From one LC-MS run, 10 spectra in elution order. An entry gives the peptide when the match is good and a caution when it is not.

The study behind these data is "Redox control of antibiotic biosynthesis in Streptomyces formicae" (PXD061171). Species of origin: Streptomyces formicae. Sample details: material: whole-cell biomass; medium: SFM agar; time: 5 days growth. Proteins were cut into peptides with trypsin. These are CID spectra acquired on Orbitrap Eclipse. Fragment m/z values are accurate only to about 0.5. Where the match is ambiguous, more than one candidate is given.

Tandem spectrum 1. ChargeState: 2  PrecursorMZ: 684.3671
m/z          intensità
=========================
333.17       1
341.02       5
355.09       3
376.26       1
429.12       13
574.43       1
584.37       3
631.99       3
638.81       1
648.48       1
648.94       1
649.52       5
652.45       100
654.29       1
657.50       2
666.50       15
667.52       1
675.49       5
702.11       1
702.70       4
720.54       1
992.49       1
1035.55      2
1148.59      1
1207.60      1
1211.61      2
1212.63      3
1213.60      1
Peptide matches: {"(+304.21)-AVVM(+15.99)AGGEGTR": 0.75}
Fragment ions: 333.17 y3 | 675.49 p-H2O^2+ | 1035.55 b8

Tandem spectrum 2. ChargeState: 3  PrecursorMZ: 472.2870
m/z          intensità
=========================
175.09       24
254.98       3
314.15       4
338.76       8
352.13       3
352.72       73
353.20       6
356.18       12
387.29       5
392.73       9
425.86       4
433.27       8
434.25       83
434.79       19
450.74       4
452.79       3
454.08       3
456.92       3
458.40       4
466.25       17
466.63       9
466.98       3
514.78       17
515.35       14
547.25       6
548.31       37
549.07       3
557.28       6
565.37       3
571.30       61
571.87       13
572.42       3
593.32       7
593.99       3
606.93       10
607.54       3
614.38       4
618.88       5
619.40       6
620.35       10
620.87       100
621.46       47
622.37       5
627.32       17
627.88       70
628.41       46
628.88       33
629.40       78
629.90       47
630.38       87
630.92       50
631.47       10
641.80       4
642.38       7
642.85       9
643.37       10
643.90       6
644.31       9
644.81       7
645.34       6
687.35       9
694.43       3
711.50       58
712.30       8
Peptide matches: {"(+304.21)-QDRPVQLVR": 0.99}
Calculated mass: 1413.8377 Da
Mass error: +1.0 ppm
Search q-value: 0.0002
Fragment ions: 175.09 y1 | 352.72 b3^2+ | 356.18 y6^2+ | 387.29 y3 | 433.27 b1 | 434.25 y7^2+ | 450.74 b5^2+ | 466.25 p-H2O^3+ | 514.78 b6^2+ | 515.35 y4 | 548.31 b2 | 571.30 b7^2+ | 614.38 y5 | 620.87 b8^2+ | 687.35 b3-NH3 | 711.50 y6

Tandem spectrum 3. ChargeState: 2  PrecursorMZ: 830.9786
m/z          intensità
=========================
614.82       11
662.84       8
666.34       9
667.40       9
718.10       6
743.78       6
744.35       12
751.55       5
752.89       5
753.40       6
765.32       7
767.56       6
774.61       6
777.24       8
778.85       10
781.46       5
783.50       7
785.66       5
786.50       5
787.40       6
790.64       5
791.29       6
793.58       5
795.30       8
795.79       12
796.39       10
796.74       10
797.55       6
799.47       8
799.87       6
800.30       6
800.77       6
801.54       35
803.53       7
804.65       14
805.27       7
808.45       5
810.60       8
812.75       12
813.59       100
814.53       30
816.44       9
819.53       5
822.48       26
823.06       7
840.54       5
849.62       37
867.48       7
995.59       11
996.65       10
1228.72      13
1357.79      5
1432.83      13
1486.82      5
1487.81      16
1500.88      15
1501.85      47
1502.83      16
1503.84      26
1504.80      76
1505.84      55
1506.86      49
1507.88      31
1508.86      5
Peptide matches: {"(+304.21)-EK(+304.21)EISGAYR": 0.90}
Calculated mass: 1659.9441 Da
Mass error: -0.9 ppm
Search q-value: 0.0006
Fragment ions: 614.82 y8^2+ | 666.34 y6 | 777.24 y7-H2O | 795.30 y7 | 849.62 b2-NH3 | 995.59 b3 | 1486.82 b8

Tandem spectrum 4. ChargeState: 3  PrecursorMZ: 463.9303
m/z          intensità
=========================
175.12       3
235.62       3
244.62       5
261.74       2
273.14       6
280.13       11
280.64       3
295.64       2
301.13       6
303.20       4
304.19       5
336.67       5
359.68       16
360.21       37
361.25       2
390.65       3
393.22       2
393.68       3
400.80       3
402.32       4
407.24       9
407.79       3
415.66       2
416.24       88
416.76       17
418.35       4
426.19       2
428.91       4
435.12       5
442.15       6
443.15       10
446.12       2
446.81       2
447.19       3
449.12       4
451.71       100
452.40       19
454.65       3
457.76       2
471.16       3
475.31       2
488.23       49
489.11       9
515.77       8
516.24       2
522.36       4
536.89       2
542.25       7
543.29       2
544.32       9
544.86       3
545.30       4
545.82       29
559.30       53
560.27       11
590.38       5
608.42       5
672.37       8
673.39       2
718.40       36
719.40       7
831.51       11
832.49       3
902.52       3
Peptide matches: {"(+304.21)-LGDQLAQGQR": 0.99}
Calculated mass: 1388.7697 Da
Mass error: -0.4 ppm
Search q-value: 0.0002
Fragment ions: 175.12 y1 | 280.13 y5^2+ | 303.20 y2 | 336.67 y6^2+ | 359.68 b4^2+ | 360.21 y3 | 361.25 y3 isotope | 400.80 y7^2+ | 407.24 b5-H2O^2+ | 416.24 b5^2+ | 418.35 b1 | 451.71 b6^2+ | 475.31 b2 | 488.23 y4 | 489.11 y4 isotope | 515.77 b7^2+ | 544.32 b8^2+ | 559.30 y5 | 560.27 y5 isotope | 590.38 b3 | 608.42 b9^2+ | 672.37 y6 | 673.39 y6 isotope | 718.40 b4 | 719.40 b4 isotope | 831.51 b5 | 832.49 b5 isotope | 902.52 b6

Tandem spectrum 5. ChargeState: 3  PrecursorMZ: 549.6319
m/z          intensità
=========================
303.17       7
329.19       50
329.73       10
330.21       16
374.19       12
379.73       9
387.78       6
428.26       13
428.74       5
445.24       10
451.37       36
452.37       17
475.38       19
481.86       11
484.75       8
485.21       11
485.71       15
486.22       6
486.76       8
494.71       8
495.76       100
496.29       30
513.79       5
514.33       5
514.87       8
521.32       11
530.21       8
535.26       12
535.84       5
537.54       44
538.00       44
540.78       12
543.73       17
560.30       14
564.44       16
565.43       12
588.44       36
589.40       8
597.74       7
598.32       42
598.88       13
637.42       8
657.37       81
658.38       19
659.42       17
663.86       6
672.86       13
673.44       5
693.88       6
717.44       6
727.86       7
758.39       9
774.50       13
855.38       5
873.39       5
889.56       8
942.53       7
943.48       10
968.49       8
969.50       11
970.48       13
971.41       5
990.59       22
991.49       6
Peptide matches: {"(+304.21)-AVLADDTPWAQR": 0.99}
Calculated mass: 1645.8749 Da
Mass error: -0.6 ppm
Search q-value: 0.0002
Fragment ions: 303.17 y2 | 329.19 y5^2+ | 374.19 y3 | 379.73 y6^2+ | 428.26 y7-H2O^2+ | 445.24 b6^2+ | 475.38 b2 | 494.71 y8^2+ | 495.76 b7^2+ | 521.32 y9-H2O^2+ | 530.21 y9^2+ | 543.73 p-H2O^3+ | 560.30 y4 | 588.44 b3 | 589.40 b3 isotope | 637.42 b9^2+ | 657.37 y5 | 658.38 y5 isotope | 663.86 b10-H2O^2+ | 672.86 b10^2+ | 758.39 y6 | 774.50 b5 | 873.39 y7 | 889.56 b6 | 970.48 y8-H2O | 990.59 b7 | 991.49 b7 isotope

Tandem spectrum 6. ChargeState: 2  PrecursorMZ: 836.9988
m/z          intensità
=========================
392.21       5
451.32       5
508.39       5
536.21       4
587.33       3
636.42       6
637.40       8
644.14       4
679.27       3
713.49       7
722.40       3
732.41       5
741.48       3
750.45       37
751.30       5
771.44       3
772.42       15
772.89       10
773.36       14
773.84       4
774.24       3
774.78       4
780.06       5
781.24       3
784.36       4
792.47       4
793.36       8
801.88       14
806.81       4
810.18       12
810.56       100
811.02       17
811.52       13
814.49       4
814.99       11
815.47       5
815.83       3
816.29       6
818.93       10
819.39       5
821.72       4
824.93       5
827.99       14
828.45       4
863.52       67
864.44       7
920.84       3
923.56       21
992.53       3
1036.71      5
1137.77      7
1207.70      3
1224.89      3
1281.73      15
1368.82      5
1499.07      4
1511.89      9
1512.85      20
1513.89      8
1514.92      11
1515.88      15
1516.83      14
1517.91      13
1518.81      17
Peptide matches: {"(+304.21)-SGSTLLPPGATVLR": 0.99}
Calculated mass: 1671.9844 Da
Mass error: -0.8 ppm
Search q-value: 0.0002
Fragment ions: 392.21 b1 | 508.39 a3 | 536.21 b3 | 637.40 b4 | 713.49 y7 | 722.40 a5 | 732.41 b5-H2O | 750.45 b5 | 751.30 b5 isotope | 792.47 y8-H2O | 810.56 y8 | 827.99 p-H2O^2+ | 863.52 b6 | 864.44 b6 isotope | 923.56 y9 | 1036.71 y10 | 1137.77 y11 | 1207.70 y12-NH3 | 1281.73 y13 | 1368.82 b12-NH3

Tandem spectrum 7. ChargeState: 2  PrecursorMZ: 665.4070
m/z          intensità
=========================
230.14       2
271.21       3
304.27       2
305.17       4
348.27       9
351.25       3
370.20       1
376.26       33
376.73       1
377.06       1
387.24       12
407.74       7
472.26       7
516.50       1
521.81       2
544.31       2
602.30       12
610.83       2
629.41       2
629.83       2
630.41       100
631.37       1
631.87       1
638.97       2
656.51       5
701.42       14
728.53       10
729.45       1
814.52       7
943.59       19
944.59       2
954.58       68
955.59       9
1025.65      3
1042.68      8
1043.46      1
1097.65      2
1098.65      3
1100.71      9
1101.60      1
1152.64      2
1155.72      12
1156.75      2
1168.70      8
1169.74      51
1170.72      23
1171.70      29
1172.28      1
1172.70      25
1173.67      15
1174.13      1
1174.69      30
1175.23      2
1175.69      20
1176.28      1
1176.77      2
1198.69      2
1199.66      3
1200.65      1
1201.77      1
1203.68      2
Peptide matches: {"(+304.21)-APEVIEVLR": 0.99}
Calculated mass: 1328.7988 Da
Mass error: +0.5 ppm
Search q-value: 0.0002
Fragment ions: 271.21 y2-NH3 | 348.27 a1 | 376.26 b1 | 387.24 y3 | 602.30 b3 | 656.51 p-H2O^2+ | 701.42 b4 | 728.53 y6 | 729.45 y6 isotope | 814.52 b5 | 943.59 b6 | 944.59 b6 isotope | 954.58 y8 | 955.59 y8 isotope | 1025.65 b7-NH3 | 1042.68 b7 | 1155.72 b8 | 1156.75 b8 isotope

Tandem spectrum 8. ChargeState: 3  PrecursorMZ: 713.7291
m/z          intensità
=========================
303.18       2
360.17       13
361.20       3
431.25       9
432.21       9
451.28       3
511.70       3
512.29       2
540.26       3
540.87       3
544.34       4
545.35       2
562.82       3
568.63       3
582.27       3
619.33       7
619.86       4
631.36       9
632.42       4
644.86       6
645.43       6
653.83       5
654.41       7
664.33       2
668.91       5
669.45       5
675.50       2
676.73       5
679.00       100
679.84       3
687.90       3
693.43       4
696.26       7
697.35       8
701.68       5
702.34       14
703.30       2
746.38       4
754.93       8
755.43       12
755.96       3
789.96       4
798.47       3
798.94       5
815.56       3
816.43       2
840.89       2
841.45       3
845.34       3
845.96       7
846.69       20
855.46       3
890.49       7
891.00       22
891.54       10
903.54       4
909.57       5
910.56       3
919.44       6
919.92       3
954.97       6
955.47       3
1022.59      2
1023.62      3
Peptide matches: {"(+304.21)-ELGAAYLGGTSLASLAGAGR": 0.99}
Calculated mass: 2138.1656 Da
Mass error: -0.1 ppm
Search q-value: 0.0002
Fragment ions: 303.18 y3 | 360.17 y4 | 361.20 y4 isotope | 431.25 y5 | 544.34 y6 | 631.36 y7 | 632.42 y7 isotope | 675.50 b4 | 702.34 y8 | 703.30 y8 isotope | 815.56 y9 | 891.54 b6-H2O | 909.57 b6 | 910.56 b6 isotope | 1022.59 b7

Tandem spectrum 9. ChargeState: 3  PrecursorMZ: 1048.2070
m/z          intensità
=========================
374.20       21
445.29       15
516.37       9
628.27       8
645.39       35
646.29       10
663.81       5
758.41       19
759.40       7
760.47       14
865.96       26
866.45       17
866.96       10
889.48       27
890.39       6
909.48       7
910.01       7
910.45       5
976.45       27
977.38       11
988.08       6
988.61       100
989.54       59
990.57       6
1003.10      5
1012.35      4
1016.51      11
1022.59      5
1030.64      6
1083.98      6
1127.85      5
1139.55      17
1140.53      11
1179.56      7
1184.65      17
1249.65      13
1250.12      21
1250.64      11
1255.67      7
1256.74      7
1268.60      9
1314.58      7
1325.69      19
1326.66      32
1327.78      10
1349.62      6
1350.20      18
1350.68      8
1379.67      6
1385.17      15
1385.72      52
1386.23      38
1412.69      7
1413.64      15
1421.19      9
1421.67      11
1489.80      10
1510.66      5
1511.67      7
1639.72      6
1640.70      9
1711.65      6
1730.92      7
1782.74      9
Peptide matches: {"(+304.21)-VADAVEVPVAAYQISGEYSMIEAAAQR": 0.99}
Calculated mass: 3141.5977 Da
Mass error: +0.5 ppm
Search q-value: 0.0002
Fragment ions: 374.20 y3 | 445.29 y4 | 516.37 y5 | 628.27 y6-NH3 | 645.39 y6 | 646.29 y6 isotope | 758.41 y7 | 759.40 y7 isotope | 760.47 b5 | 865.96 b14^2+ | 889.48 y8 or b6 | 976.45 y9 | 977.38 y9 isotope | 988.61 b7 | 989.54 b7 isotope | 1083.98 b18^2+ | 1139.55 y10 | 1140.53 y10 isotope | 1184.65 b9 | 1250.12 b21^2+ | 1255.67 b10 | 1256.74 b10 isotope | 1268.60 y11 | 1325.69 y12 | 1326.66 b11 | 1327.78 b11 isotope | 1349.62 b23^2+ | 1385.17 b24^2+ | 1412.69 y13 | 1421.19 b25^2+ | 1489.80 b12 | 1730.92 b14

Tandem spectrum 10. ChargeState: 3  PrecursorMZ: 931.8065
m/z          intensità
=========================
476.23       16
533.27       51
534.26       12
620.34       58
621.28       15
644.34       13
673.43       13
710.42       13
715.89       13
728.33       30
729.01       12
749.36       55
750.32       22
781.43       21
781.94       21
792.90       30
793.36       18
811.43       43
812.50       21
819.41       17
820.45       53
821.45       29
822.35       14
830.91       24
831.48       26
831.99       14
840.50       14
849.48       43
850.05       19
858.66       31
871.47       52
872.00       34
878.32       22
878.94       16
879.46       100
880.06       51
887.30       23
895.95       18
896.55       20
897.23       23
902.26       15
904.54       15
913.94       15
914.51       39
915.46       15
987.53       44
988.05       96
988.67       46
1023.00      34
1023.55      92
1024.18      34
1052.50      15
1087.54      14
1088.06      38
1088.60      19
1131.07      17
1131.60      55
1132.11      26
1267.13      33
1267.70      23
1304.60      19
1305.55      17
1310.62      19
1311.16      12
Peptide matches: {"(+304.21)-TGPLDDGGSSLSGLVEALAESGDVSR": 0.90}
Calculated mass: 2792.4001 Da
Mass error: -0.9 ppm
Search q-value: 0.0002
Fragment ions: 476.23 y4 | 533.27 y5 | 534.26 y5 isotope | 620.34 y6 | 621.28 y6 isotope | 673.43 b4 or y13^2+ | 715.89 b13-H2O^2+ | 749.36 y7 | 750.32 y7 isotope | 781.43 b14^2+ | 820.45 y8 | 821.45 y8 isotope | 830.91 b15^2+ | 895.95 b16^2+ | 987.53 b18^2+ | 1023.00 b19^2+ | 1087.54 b20^2+ | 1131.07 b21^2+ | 1267.13 b24^2+ | 1304.60 b11 | 1305.55 b11 isotope | 1310.62 b25^2+